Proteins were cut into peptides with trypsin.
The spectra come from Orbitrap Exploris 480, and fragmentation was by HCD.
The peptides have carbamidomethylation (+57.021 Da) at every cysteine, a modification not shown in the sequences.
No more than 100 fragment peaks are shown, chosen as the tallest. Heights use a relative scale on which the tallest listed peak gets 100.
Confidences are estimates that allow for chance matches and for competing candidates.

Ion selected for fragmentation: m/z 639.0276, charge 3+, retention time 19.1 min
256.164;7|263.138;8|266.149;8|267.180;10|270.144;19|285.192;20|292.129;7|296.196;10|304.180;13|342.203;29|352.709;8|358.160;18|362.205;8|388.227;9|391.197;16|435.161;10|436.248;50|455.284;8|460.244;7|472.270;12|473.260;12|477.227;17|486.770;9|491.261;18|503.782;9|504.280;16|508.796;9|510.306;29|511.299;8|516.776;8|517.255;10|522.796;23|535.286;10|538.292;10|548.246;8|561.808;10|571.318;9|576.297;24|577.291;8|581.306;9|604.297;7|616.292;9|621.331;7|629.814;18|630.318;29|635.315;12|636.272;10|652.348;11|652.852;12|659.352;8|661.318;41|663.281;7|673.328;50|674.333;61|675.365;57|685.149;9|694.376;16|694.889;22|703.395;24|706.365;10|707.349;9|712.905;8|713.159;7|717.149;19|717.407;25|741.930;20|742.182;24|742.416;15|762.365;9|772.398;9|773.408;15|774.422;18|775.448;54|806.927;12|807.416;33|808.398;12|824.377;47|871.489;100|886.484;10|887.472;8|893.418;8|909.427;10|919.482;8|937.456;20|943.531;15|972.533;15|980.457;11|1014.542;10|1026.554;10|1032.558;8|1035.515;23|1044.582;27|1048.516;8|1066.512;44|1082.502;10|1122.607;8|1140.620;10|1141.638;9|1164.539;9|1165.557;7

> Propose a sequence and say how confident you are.
1. GKVPGAPPAPATPVVVDQSK, probability 99%

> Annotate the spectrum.
mz,ion
362.205,y(3)
477.227,y(4)
576.297,y(5)
675.365,y(6)
774.422,y(7)
871.489,y(8)
436.248,y(8)(2+)
972.533,y(9)
486.770,y(9)(2+)
1140.620,y(11)
703.395,y(14)(2+)
285.192,b(3)
510.306,b(6)
304.180,b(7)(2+)
352.709,b(8)(2+)
775.448,b(9)
388.227,b(9)(2+)
943.531,b(11)
472.270,b(11)(2+)
1044.582,b(12)
522.796,b(12)(2+)
1141.638,b(13)
571.318,b(13)(2+)
1122.607,y(11)-18
561.808,y(11)-18(2+)
694.376,y(14)-18(2+)
806.927,y(17)-18(2+)
807.416,y(17)-17(2+)
267.180,b(3)-18
1026.554,b(12)-18
266.149,internal APP
270.144,internal PAT
296.196,internal PVV
491.261,internal PGAPPA
535.286,internal PPAPAT
Looks chimeric with: VYQLVPGESQR, 2+, precursor 638.34. Ions: b(2) 263.138, b(3) 391.197, b(4) 504.280, y(6) 673.328, y(7) 772.398